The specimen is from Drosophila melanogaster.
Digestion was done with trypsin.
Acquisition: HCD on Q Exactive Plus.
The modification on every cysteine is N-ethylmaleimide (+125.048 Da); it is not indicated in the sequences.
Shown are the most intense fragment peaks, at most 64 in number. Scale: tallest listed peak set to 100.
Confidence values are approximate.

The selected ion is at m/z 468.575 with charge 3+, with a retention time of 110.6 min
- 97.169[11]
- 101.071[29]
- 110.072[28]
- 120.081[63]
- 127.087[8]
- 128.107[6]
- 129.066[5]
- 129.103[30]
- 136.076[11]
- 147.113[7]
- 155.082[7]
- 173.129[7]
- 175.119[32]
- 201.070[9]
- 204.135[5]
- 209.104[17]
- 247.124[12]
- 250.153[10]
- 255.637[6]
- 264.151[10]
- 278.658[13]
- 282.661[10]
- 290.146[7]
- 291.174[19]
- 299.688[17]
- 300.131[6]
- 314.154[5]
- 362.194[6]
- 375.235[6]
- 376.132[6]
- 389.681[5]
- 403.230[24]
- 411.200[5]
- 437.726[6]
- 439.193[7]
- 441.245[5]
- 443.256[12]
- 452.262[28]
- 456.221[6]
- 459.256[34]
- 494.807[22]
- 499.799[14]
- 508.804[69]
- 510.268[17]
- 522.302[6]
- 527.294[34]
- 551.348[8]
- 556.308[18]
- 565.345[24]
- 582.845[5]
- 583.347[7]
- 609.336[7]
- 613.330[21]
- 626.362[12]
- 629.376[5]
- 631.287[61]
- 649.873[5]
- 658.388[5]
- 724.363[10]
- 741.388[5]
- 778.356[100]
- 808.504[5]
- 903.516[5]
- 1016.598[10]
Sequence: VKGNQVFCLDR (confident)
PTMs: only the fixed ones
Chemical formula: C61H98N18O18S
Calculated monoisotopic mass: 1402.7027 Da
Backbone bonds with an ion: 6 of 10
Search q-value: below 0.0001
Protein: Coatomer subunit alpha (alphaCOP, O77285)
Species: Drosophila melanogaster
Neutral mass: 1402.703 Da
Stretches of unproven order: V1-Q5
What each peak is: Q immonium 101.071, F immonium 120.081, y1+ 175.119, b5-NH3++ 255.637, b5++ 264.151, y2+ 290.146, internal GNQ 300.131, y5++ 389.681, y3+ 403.230, b5-NH3+ 510.268, b5+ 527.294, b6-NH3+ 609.336, b6+ 626.362, y4+ 631.287, y5+ 778.356
Probable second peptide in the scan: HALQRPLSLIQGPPGTGK, charge 4, m/z 468.27; its peaks: y1+ 147.113, y2+ 204.135, b2+ 209.104, y5+ 459.256, y6+ 556.308, y7+ 613.330, y8+ 741.388, b8+ 903.516, b9+ 1016.598